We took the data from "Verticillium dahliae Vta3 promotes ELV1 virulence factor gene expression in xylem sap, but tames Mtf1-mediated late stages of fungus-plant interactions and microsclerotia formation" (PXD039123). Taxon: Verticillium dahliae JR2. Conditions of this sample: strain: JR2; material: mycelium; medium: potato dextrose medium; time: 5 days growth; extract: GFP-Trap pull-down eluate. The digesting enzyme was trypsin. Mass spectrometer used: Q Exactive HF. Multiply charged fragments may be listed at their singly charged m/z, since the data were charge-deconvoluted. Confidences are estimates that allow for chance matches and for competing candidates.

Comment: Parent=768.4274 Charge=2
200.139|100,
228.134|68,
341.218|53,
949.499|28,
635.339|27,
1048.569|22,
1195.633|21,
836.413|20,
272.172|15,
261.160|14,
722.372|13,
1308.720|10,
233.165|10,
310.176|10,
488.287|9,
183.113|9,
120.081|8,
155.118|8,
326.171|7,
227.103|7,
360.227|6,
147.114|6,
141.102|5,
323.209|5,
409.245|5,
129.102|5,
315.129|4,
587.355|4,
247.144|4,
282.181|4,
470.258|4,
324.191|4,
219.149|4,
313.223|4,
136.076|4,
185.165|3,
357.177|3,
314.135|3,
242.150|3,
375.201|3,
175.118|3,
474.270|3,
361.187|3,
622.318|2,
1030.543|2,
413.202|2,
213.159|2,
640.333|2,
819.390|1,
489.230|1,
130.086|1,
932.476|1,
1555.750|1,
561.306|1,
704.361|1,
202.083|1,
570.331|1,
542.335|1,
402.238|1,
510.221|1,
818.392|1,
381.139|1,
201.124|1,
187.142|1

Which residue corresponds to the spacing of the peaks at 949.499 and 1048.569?
The residue matching the gap of 99.070 is valine (V), residue mass 99.068.

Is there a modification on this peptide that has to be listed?
No, there is none to report.

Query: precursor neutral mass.
1534.840 Da, found by subtracting 1.00728 from the m/z and multiplying the difference by 2.

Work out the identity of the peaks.
147.114 → y1
310.176 → y2
409.245 → y3
635.339 → y5
722.372 → y6
836.413 → y7
949.499 → y8
1048.569 → y9
1195.633 → y10
1308.720 → y11
228.134 → b2
341.218 → b3
488.287 → b4
587.355 → b5
129.102 → y1-18
130.086 → y1-17
704.361 → y6-18
819.390 → y7-17
932.476 → y8-17
323.209 → b3-18
324.191 → b3-17
570.331 → b5-17
200.139 → a2
313.223 → a3
185.165 → internal-VI-28
202.083 → internal-NS
213.159 → internal-VI
219.149 → internal-FV-28
227.103 → internal-PE
233.165 → internal-LF-28
247.144 → internal-FV
261.160 → internal-LF
314.135 → internal-SPE
326.171 → internal-PEV
360.227 → internal-LFV
413.202 → internal-SPEV
474.270 → internal-FVIN
120.081 → imm(F)
136.076 → imm(Y)

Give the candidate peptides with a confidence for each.
NILFVINSPEVYK
Match confidence: confident

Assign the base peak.
m/z 200.139 = a2; the first 2 residues (NI), charge 1+, minus CO.